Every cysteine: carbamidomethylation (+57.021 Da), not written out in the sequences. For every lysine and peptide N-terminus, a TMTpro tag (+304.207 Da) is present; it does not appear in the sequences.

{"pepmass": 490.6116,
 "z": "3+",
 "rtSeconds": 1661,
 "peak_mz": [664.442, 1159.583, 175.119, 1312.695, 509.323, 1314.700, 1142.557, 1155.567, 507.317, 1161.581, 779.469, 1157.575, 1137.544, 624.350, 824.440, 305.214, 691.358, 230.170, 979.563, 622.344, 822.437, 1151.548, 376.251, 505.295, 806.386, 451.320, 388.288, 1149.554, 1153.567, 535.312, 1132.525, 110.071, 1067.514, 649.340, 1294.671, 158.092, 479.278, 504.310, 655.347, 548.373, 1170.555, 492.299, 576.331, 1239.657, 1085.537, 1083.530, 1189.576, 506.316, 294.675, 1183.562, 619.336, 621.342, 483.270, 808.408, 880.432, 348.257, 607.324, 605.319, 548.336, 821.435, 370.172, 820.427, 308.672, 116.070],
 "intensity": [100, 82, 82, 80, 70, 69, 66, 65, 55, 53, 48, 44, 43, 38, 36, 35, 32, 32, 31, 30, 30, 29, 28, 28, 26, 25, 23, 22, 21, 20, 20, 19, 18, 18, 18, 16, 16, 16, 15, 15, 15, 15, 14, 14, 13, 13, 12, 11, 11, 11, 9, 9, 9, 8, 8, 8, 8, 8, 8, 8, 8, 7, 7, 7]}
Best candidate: AEADDGKR
Certainty: almost certain
Modifications: only the fixed ones
Calculated mass: 1468.8131 Da
Precursor error: -0.1 ppm
Backbone bonds with an ion: 6 of 7
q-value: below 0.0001
Protein: CD2-associated protein (Cd2ap, Q9JLQ0)
Protein positions: 571-578
Taxon: Mus musculus
Observed mass: 1468.813 Da
Ion assignments: 664.442 (y3) | 175.119 (y1) | 779.469 (y4) | 305.214 (intact tag) | 691.358 (b4) | 376.251 (b1) | 505.295 (b2) | 806.386 (b5) | 158.092 (y1-NH3) | 576.331 (b3) | 483.270 (y6^2) | 348.257 (a1) | 548.336 (a3)

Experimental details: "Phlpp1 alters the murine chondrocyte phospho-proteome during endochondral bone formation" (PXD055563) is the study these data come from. The origin of the sample is Mus musculus. Experimental condition: material: chondrocytes; extract: total protein (unenriched); fraction: 06. Digest: trypsin. Data acquired on Orbitrap Fusion Lumos.